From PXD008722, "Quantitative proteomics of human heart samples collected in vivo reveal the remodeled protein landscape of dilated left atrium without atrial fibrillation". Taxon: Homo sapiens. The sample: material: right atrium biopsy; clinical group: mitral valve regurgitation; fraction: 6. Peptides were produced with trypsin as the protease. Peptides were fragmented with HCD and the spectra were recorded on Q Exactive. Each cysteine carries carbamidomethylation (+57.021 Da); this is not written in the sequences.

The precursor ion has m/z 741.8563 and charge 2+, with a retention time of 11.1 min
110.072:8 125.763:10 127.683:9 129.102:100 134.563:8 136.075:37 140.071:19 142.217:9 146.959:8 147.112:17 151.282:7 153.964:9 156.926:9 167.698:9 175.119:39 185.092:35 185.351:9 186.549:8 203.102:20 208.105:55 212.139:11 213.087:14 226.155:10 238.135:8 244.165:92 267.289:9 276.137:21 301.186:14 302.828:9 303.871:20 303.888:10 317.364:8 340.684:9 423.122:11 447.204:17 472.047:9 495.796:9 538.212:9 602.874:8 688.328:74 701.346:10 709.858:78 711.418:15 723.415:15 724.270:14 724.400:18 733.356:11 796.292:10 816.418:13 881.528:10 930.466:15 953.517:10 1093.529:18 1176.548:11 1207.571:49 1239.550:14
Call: M[+15.9949]KNYNKPW[+31.9898]EPK [85%]
Mods: oxidation on M1 and dioxidation on W8; Molecular formula: C66H99N17O20S; Calculated mass: 1481.6973 Da; Mass error: +0.5 ppm; Explained intensity: 49%; Protein: ATP synthase F(0) complex subunit 8 (MT-ATP8, P03928)
Marked peaks: y1 +K (147.112); y2 +P (244.165); y5 +PW[+31.9898]E (688.328); y6 +K (816.418); y7 +N (930.466); y8 +Y (1093.529); y9 +N (1207.571); b2 +M[+15.9949]K (276.137); b9 (1239.550); y1-H2O (129.102); y2-H2O (226.155); b2-CH4SO (212.139); parent-CH4SO^2+ (709.858); Y immonium (136.075)